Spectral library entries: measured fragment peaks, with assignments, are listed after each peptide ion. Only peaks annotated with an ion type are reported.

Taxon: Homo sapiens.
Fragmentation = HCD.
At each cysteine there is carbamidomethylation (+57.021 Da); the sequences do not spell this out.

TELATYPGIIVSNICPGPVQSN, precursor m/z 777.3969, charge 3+
133.043	13	imm. C(cam)
133.061	61	y1
136.076	11	imm. Y
155.081	22	int. PG
169.134	26	int. PV-CO
185.128	24	int. LA
197.129	14	int. PV
202.083	22	y2-H2O
203.067	40	y2-NH3
203.102	26	a2
220.093	54	y2
228.134	11	int. NI
231.098	72	b2
252.135	12	int. PGP
268.166	19	int. PGI
314.171	13	int. ELA
315.167	11	int. SNI
325.186	19	int. PVQ
326.172	13	b3-H2O
330.140	25	y3-H2O
331.128	13	y3-NH3
344.181	25	b3
348.153	20	y3
351.202	34	int. PGPV
381.248	14	int. PGII
397.208	12	b4-H2O
415.218	11	b4
479.261	34	int. PGPVQ
480.320	13	int. PGIIV
498.259	17	b5-H2O
544.271	17	y5
566.294	10	int. PGPVQS
661.319	32	b6-H2O
679.329	16	b6
680.332	16	y7-H2O
698.345	100	y7
833.403	16	b8
858.373	28	y8
928.471	15	b9-H2O
946.487	16	b9
Posterior probability: 99%